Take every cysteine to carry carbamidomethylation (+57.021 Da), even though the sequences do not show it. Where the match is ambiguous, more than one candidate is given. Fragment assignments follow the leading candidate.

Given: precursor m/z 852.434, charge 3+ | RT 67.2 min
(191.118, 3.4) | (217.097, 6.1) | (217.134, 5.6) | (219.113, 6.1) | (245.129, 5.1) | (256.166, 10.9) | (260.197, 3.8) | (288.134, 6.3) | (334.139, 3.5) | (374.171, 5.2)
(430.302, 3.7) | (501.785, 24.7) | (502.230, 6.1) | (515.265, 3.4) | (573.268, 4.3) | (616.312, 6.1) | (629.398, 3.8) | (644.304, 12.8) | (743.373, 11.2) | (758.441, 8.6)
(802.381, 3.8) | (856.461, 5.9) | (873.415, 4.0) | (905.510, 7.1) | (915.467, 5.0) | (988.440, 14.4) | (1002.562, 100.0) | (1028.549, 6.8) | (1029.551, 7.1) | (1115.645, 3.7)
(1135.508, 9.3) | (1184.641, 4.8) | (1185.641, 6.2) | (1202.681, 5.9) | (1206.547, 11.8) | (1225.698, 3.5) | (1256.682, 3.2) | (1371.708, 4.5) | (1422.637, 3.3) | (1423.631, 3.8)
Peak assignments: 1002.562 (y9), 501.785 (y9++), 988.440 (b10), 644.304 (int PFEQAA), 1206.547 (b12), 256.166 (b3), 1135.508 (b11), 758.441 (y7), 905.510 (y8), 1185.641 (y11-NH3), 502.230 (int PFEQ), 616.312 (b6), 219.113 (int FA), 1202.681 (y11), 217.134 (int PF-CO), 374.171 (int PFE), 245.129 (int PF), 573.268 (int PFEQA), 873.415 (b9), 802.381 (b8), 629.398 (y6), 260.197 (y2), 1423.631 (b14-NH3), 430.302 (y4), 1115.645 (y10), 334.139 (int ADF), 515.265 (b5), 191.118 (int FA-CO), 1422.637 (b14-H2O)
Best hit: AAIMQTGEADFAFSIPFEQAAVLK [near certain]
Modifications: none | Calculated monoisotopic mass: 2554.2778 Da | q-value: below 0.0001 | Observed mass: 2554.280 Da | Order not shown by the fragments: A1-I3, M4-Q5, G7-E8, Q19-A20, A21-V22, L23-K24

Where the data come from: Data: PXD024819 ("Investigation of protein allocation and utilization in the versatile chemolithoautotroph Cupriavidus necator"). Sample species: Cupriavidus necator H16. Experimental condition: strain: H16 (DSM 428); genome: GCA_000009285.2; material: whole cells; setting: chemostat steady state; medium: minimal medium, ammonium limitation (fructose carbon source); dilution rate: 0.25 per hour. Protease for the digest: trypsin. Measured on Q Exactive HF (HCD).